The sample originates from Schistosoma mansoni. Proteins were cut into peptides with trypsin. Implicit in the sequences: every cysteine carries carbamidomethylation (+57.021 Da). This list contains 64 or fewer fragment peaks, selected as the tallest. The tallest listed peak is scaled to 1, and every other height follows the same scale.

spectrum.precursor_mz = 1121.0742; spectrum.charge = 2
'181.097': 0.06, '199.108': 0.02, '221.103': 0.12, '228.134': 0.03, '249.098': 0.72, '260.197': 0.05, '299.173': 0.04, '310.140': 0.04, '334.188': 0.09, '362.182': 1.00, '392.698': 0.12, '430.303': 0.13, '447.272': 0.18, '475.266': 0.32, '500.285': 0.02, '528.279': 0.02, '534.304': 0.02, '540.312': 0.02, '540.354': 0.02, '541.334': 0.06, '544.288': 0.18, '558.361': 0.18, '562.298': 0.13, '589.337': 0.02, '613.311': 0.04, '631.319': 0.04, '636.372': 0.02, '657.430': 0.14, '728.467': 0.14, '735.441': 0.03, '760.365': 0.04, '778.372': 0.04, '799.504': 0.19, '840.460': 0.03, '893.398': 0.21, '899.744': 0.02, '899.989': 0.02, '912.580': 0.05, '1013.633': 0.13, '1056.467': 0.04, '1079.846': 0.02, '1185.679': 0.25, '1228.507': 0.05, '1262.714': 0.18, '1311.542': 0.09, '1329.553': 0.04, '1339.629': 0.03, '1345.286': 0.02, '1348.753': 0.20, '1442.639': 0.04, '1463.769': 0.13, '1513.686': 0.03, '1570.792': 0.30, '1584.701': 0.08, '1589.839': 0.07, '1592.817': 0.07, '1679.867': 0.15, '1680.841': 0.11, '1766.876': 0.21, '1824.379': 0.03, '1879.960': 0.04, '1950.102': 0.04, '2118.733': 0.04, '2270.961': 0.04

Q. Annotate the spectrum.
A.
221.103 a2
228.134 int(VQ)
249.098 b2
260.197 y2
299.173 int(AVQ)
334.188 a3
362.182 b3
430.303 y4
447.272 a4
475.266 b4
534.304 a5
541.334 y5-NH3
544.288 b5-H2O
558.361 y5
562.298 b5
631.319 b6-H2O
657.430 y6
728.467 y7
760.365 b7-H2O
778.372 b7
799.504 y8
893.398 b8
912.580 y9
1013.633 y10
1056.467 b9
1185.679 y12
1228.507 b11
1311.542 b12-H2O
1329.553 b12
1348.753 y13
1442.639 b13
1463.769 y14
1513.686 b14
1584.701 b15
1592.817 y15
1679.867 y16
1766.876 y17
1879.960 y18

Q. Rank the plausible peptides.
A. [Gln->pyro-Glu]-QHLLSSEDYGDTLAAVQGLLK 0.99

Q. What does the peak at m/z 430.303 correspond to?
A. That peak, m/z 430.303, is y4: the last 4 residues (GLLK), charge 1+.

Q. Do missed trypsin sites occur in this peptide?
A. The peptide contains none.

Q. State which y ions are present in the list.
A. y2, y4, y5, y6, y7, y8, y9, y10, y12, y13, y14, y15, y16, y17 and y18.

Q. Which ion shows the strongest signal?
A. The ion observed at m/z 362.182 is b3. It represents the first 3 residues (QHL), charge 1+.